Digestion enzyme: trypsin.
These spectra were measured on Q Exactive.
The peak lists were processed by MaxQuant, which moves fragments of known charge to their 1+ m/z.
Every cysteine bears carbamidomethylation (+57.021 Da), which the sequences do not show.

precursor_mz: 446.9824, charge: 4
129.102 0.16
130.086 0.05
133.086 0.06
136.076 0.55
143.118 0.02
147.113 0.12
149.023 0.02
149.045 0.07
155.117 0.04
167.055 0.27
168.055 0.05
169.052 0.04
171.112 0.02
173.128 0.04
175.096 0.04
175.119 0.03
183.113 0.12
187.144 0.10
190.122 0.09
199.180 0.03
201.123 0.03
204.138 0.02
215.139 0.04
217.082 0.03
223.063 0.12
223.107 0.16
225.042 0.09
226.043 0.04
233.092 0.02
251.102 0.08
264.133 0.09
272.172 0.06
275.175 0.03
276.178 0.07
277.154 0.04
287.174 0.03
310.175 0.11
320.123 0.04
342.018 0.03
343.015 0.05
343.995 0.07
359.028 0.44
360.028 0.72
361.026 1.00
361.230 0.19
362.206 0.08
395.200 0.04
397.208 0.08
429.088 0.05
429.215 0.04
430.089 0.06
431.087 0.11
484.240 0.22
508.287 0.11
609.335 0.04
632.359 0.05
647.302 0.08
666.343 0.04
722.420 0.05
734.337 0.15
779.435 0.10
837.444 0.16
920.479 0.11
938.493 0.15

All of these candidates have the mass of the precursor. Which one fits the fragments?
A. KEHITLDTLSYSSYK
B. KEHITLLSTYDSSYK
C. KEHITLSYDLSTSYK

Answer: A
The counts of b and y ions that match are 12 for A, 8 for B and 7 for C.

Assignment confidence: 0.99
Assigned peaks: 136.076 Imm-Y, 484.240 y4, 837.444 b7, 129.102 y1-H2O, 734.337 y6, 938.493 b8, 147.113 y1, 920.479 b8-H2O, 508.287 b4, 310.175 y2, 647.302 y5, 397.208 y3, 130.086 y1-NH3, 722.420 b6, 395.200 b3, 609.335 b5